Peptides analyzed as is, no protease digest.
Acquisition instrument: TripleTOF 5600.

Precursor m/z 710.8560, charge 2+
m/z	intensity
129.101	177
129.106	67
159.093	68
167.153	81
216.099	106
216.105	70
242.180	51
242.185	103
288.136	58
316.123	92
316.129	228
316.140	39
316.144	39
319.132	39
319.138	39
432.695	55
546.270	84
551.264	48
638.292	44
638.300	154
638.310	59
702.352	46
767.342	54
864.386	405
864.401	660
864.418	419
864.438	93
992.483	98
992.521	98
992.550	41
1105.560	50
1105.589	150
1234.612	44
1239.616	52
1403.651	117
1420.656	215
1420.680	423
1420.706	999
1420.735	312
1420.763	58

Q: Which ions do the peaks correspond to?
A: 159.093 imm(W); 288.136 a2; 316.129 b2; 319.138 y2; 432.695 y6^2+; 638.300 y4; 702.352 parent-17^2+; 767.342 y5; 864.401 y6; 992.483 y7; 1105.589 y8; 1234.612 y9; 1239.616 b9

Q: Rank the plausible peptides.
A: WELKPEYRHY (0.99)

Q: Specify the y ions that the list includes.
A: y2, y4, y5, y6, y7, y8 and y9.